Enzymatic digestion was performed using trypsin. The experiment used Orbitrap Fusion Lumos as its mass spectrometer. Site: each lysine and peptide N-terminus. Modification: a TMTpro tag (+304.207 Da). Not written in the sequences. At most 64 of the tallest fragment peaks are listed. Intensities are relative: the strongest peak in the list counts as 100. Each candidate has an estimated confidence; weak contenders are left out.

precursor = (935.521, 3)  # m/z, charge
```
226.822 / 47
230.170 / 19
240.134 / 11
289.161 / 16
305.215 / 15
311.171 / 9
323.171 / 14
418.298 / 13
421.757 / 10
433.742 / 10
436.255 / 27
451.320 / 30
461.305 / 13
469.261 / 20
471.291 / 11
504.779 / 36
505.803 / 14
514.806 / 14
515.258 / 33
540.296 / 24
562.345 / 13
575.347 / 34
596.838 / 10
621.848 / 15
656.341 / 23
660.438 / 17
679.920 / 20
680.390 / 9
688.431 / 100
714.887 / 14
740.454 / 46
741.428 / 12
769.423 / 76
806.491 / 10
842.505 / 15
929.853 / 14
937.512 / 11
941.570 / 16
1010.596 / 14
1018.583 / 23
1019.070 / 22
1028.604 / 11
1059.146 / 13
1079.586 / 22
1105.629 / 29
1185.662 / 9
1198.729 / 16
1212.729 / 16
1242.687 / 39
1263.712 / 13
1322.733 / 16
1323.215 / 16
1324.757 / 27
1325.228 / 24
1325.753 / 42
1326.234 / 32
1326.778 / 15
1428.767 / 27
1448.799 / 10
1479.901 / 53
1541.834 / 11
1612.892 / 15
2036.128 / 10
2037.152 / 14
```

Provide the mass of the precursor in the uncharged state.
Computed: 2803.541 Da. Method: (m/z − 1.00728) × 3.

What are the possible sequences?
MYGLPAAAIAIWHSAKPENR
Confidence in the match: 0.99

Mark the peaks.
240.134 [int PAA] | 289.161 [y2] | 305.215 [cleaved tag] | 311.171 [int PAAA] | 436.255 [b1] | 515.258 [y4] | 621.848 [y8++] | 656.341 [b3] | 714.887 [y9++] | 741.428 [a4] | 769.423 [b4] | 929.853 [p-NH3+++] | 937.512 [b6] | 1079.586 [b8] | 1105.629 [y7] | 1185.662 [b17-NH3++] | 1242.687 [y8] | 1263.712 [b10] | 1428.767 [y9] | 1612.892 [y11] | 2036.128 [y16]
Likely interfering peptide: GVNLPGVSIALPALAEKDK/3 at m/z 935.57, with 451.320 [y1] | 461.305 [b2] | 575.347 [b3] | 688.431 [b4] | 842.505 [b6] | 941.570 [b7] | 1028.604 [b8] | 1198.729 [y5] | 1212.729 [b10] | 1479.901 [y8]